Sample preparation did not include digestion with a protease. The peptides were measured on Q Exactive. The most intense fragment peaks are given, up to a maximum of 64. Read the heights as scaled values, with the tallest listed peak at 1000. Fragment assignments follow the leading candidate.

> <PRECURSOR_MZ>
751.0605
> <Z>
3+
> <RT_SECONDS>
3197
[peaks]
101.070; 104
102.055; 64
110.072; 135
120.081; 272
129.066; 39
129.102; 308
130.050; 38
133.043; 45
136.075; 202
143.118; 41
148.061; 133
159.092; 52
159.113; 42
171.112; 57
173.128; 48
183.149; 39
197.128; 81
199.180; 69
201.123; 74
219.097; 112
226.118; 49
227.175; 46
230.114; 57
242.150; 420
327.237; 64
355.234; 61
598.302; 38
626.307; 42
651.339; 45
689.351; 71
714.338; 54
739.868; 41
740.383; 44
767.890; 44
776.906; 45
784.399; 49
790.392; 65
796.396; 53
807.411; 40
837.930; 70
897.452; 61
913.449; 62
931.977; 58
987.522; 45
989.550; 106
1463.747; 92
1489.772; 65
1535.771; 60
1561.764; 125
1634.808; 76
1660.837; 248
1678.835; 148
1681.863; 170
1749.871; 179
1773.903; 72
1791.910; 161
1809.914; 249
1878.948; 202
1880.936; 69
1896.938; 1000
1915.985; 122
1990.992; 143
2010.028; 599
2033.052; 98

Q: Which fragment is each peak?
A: 1896.938 (y17), 2010.028 (y18), 242.150 (b3), 1809.914 (y16), 1878.948 (y17-H2O), 1681.863 (y15), 1791.910 (y16-H2O), 110.072 (imm. H), 148.061 (y1), 1915.985 (b18-H2O), 219.097 (y2), 101.070 (a2), 2033.052 (b19), 201.123 (LS internal), 199.180 (IL-CO internal), 102.055 (imm. E), 327.237 (a4), 913.449 (y9), 355.234 (b4), 1535.771 (y14-NH3), 171.112 (GI internal), 714.338 (y7), 173.128 (LS-CO internal), 227.175 (IL internal), 776.906 (y14++), 143.118 (GI-CO internal), 129.066 (b2), 130.050 (y1-H2O)

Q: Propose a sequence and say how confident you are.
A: AGILSQEELQRLAQGHTTVAE, probability 0.99

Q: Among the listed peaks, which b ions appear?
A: b2, b3, b4 and b19.

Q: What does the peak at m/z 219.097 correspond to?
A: The ion y2 gives the peak at m/z 219.097; it corresponds to the last 2 residues (AE), charge 1+.